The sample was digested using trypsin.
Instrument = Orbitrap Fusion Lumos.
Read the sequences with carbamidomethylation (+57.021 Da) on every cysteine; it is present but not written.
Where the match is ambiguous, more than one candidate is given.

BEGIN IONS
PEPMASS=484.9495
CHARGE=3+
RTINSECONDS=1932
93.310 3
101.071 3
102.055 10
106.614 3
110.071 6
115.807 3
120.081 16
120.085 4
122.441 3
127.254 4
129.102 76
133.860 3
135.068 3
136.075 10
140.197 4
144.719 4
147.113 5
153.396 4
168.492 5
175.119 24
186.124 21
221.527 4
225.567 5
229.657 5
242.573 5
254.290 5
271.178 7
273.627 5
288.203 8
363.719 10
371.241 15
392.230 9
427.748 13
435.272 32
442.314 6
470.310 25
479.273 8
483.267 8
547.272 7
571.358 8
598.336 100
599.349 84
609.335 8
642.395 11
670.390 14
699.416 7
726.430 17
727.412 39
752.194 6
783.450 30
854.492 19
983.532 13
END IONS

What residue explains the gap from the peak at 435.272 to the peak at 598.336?
A residue mass of 163.063, that of tyrosine (Y), matches the observed gap of 163.064.

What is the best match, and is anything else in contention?
RTLVEAGKYFLR
Certainty: secure

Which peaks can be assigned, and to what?
- 175.119: y1
- 288.203: y2
- 435.272: y3
- 598.336: y4
- 726.430: y5
- 363.719: y5^2+
- 783.450: y6
- 392.230: y6^2+
- 854.492: y7
- 427.748: y7^2+
- 983.532: y8
- 371.241: b3
- 186.124: b3^2+
- 470.310: b4
- 599.349: b5
- 670.390: b6
- 727.412: b7
- 271.178: y2-NH3
- 483.267: y8-H2O^2+
- 442.314: a4
- 571.358: a5
- 642.395: a6
- 699.416: a7
- 479.273: prec-NH3^3+
- 102.055: imm E
- 120.081: imm F
- 136.075: imm Y